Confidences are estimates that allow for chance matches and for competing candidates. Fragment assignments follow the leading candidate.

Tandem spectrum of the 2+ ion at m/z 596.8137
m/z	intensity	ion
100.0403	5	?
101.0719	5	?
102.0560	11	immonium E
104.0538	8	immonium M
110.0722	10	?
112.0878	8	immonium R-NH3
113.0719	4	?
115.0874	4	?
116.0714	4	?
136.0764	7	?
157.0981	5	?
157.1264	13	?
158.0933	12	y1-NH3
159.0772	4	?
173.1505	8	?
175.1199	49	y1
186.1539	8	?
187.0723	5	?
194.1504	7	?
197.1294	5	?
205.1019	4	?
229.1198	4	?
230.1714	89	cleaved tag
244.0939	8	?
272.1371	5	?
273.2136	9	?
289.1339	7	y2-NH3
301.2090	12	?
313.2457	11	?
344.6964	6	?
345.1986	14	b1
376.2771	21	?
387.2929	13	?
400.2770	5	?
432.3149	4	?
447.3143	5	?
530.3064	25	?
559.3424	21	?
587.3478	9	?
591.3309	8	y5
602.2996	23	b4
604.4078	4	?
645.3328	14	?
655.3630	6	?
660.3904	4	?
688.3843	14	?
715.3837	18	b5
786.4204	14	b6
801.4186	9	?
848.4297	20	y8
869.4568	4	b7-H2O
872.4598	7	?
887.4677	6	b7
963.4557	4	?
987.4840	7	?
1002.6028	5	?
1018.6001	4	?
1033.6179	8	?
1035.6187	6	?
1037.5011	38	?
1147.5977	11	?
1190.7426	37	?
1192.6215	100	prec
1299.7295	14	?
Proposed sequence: [TMT6plex]-DAGELATMR
Match probability: 0.99
Next best: none
Elemental formula: C46[13C]4H86N13[15N]O17S
Monoisotopic mass: 1191.6121 Da
Share of listed intensity explained: 46%
Bond coverage: 6 of 8
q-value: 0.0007
Source protein: Xaa-Pro aminopeptidase (pepQ, Q0KEB5)
Protein positions: 187-195
Organism: Cupriavidus necator
Observed mass: 1191.613 Da
Order not fixed by the main ion series: A2-E4

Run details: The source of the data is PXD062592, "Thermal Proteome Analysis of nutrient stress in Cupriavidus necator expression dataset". Organism of origin: Cupriavidus necator H16. The sample: strain: H16; material: cells. Proteins were subjected to digestion with trypsin. Spectra were acquired on Q Exactive. The peak lists were processed by MaxQuant, which moves fragments of known charge to their 1+ m/z.